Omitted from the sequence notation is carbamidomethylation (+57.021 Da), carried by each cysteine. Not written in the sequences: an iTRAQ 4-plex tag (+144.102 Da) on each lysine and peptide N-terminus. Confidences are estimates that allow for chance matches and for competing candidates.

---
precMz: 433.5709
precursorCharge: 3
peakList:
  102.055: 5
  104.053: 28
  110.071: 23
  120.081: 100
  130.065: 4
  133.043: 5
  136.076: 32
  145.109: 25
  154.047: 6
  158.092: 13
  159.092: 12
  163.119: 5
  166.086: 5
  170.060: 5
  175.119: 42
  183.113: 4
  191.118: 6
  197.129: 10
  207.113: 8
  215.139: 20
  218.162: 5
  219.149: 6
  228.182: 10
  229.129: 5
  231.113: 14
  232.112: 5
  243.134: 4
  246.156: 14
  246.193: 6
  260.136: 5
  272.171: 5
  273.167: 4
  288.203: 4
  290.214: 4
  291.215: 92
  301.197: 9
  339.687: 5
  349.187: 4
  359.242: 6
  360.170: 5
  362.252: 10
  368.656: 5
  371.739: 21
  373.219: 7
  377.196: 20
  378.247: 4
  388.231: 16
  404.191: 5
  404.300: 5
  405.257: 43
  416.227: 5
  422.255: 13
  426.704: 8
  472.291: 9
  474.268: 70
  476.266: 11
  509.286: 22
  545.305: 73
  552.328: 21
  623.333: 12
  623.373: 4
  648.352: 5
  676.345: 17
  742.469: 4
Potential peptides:
1. TLDAMAFNK (99%)
Chemical formula: C52[13C]6H95N13[15N]2O16S
Calculated monoisotopic mass: 1297.6944 Da
Mass error: -2.7 ppm
Observed mass: 1297.691 Da
Labelled peaks:
291.215 → y1
405.257 → y2
552.328 → y3
246.156 → b1
359.242 → b2
474.268 → b3
545.305 → b4
676.345 → b5
388.231 → y2-NH3
218.162 → a1
648.352 → a5
104.053 → M immonium
120.081 → F immonium
145.109 → cleaved tag

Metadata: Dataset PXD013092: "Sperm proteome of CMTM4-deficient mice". Derived from Mus musculus. Recorded for this sample: material: sperm; itraq mix: Cmtm4 knockout and wild type. Digestion protease: trypsin. Spectra from Q Exactive.